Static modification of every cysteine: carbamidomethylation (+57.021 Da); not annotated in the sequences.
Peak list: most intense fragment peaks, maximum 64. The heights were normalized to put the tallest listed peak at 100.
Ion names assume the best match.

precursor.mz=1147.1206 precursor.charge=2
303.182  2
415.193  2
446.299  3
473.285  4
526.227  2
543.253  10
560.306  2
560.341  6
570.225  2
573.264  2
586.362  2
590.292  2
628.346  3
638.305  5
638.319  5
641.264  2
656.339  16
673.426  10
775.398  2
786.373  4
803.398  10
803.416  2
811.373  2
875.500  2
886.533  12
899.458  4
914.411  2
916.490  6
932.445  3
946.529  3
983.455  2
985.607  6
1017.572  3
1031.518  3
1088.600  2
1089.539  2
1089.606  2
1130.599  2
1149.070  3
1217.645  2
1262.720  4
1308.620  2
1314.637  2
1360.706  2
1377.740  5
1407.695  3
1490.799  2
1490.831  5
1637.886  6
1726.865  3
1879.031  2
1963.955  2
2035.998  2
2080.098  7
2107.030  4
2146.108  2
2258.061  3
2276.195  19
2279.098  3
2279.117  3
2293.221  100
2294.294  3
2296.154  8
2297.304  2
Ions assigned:
m/z 2293.221: precursor
m/z 656.339: b6
m/z 886.533: y8
m/z 803.398: b7
m/z 543.253: b5
m/z 673.426: y6
m/z 2080.098: y18
m/z 1637.886: y14
m/z 560.341: y5
m/z 916.490: b8
m/z 985.607: y9
m/z 1490.831: y13
m/z 638.319: b6-H2O
m/z 1377.740: y12
m/z 1262.720: y11
m/z 786.373: b7-NH3
m/z 899.458: b8-NH3
m/z 1031.518: b9
m/z 446.299: y4
m/z 1407.695: b12
m/z 628.346: a6
m/z 1308.620: b11
m/z 526.227: b5-NH3
m/z 415.193: b4
m/z 1879.031: y16
m/z 1360.706: y12-NH3
What it could be:
#1 NVSNQIFLDNYVNVLNSLVK (confidence 99%)
Elemental formula: C103H165N27O32
Calculated monoisotopic mass: 2292.2114 Da
Mass error: +6.6 ppm
Explained intensity: 68%
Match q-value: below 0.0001
Observed mass: 2292.227 Da
Order not shown by the fragments: N1-V2, S3-N4, N10-Y11, N13-V14, S17-K20

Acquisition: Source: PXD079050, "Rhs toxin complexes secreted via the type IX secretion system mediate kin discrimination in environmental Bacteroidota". The sample is from Chryseobacterium nematophagum. The study asks how Rhs toxin complexes (RtnA, RtnB, RtnC) of Chryseobacterium nematophagum are secreted and whether secretion depends on the type IX secretion system. Culture supernatant proteins (secretomes) from wild type and a T9SS mutant were compared by label-free proteomics, three replicates each. Recorded for this sample: material: culture supernatant (secreted proteins); time: overnight culture; extract: TCA precipitation. Protein digestion was performed with trypsin. Instrument | timsTOF HT.